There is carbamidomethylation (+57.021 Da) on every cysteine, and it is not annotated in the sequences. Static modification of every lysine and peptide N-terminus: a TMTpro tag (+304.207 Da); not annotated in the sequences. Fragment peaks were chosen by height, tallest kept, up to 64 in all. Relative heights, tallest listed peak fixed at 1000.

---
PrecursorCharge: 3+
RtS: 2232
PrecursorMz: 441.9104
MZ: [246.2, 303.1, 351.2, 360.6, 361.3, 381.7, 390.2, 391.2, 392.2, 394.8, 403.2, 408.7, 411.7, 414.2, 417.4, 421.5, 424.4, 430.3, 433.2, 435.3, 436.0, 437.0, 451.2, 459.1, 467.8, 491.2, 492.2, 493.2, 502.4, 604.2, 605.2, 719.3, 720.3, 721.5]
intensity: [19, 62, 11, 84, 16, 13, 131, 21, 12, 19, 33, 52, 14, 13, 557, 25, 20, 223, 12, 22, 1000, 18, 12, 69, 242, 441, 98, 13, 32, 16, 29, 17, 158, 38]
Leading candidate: SVNDLTSQR (99%)
Monoisotopic mass: 1322.7115 Da
Source protein: Myosin-7 (MYH7, P12883)
Organism: Homo sapiens
Stretches of unproven order: S1-N3, L5-T6, Q8-R9
Assignments: y2 +QR at 303.1, y3 +S at 390.2, y6 +DLT at 719.3, b3 +SVN at 605.2, b4 +D at 720.3, b6++ +LT at 467.8, b7-H2O++ at 502.4, b4++ or y6++ at 360.6, b5++ or y7++ at 417.4, y4 or b2 at 491.2, prec-H2O+++ at 436.0, y3 iso1 at 391.2, b4 iso1 at 721.5

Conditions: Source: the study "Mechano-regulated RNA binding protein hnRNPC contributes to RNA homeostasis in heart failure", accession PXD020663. Derived from Homo sapiens. Proteolytic enzyme: trypsin. Instrument used: Orbitrap Fusion Lumos. Fragmentation used: CID. Fragment tolerance: 0.5 m/z.